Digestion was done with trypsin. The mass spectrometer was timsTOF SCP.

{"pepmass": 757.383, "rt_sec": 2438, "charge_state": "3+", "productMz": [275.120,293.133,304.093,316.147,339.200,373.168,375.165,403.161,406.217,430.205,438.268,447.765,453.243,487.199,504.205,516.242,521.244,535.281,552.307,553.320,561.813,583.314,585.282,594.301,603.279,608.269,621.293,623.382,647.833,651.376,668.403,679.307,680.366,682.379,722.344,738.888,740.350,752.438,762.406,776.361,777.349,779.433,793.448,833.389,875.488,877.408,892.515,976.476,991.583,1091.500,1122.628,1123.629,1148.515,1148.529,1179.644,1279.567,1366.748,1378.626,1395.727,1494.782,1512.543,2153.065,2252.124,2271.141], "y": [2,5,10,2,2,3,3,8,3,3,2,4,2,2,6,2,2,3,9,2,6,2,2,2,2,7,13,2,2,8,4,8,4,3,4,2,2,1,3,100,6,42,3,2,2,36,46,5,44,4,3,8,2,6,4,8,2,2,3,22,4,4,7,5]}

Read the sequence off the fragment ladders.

A neutral mass of 2269.127 Da follows from the precursor at m/z 757.383 with charge 3+.

We read the y series from the C-terminus, starting from water plus a proton (19.018):
y2 293.133: +274.115 = tentatively H + H
y3 406.217: +113.084 = L/I
y4 521.244: +115.027 = D
y5 608.269: +87.025 = S
y6 679.307: +71.038 = A
y7 776.361: +97.054 = P
y8 877.408: +101.047 = T
y9 976.476: +99.068 = V
y10 1091.500: +115.024 = D
y11 1148.529: +57.029 = G
y12 1279.567: +131.038 = M
y13 1378.626: +99.059 = V
From the end of the y ladder to the whole peptide (MH+): 891.51 = an unread stretch

b ladder as read from the N-terminus, with a proton (1.007) as the base:
b? 438.268: +437.261 = an unread stretch
b? 552.307: +114.039 = N
b? 651.376: +99.069 = V
b? 779.433: +128.057 = Q
b? 892.515: +113.082 = L/I
b? 991.583: +99.068 = V
b? 1122.628: +131.045 = M
b? 1179.644: +57.016 = G
b? 1494.782: +315.138 = a gap that fits E + W (order open)

Together the steps give [437.261 Da]NVQLVMGDVTPASDL[274.115 Da], with each open stretch written as its mass. Any L could be I.

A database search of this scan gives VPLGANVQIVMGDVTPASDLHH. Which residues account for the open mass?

- VPLGA: calculated 437.264, observed 437.261
- HH: calculated 274.118, observed 274.115
Peptide mass: 2269.153 Da (calculated).

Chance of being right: 95%
Ions assigned:
293.13 → y2
406.22 → y3
521.24 → y4
608.27 → y5
679.31 → y6
776.36 → y7
877.41 → y8
976.48 → y9
1091.50 → y10
1148.53 → y11
1279.57 → y12
1378.63 → y13
438.27 → b5
552.31 → b6
651.38 → b7
779.43 → b8
892.52 → b9
991.58 → b10
1122.63 → b11
1179.64 → b12
1494.78 → b15
430.21 → y8-H2O^2
2153.07 → y21-H2O
535.28 → b6-NH3
762.41 → b8-NH3
875.49 → b9-NH3
623.38 → a7
304.09 → internal MGD
316.15 → internal DVT
339.20 → internal PLGA
373.17 → internal GDVT
403.16 → internal VMGD
453.24 → internal PLGAN
621.29 → internal PASDLH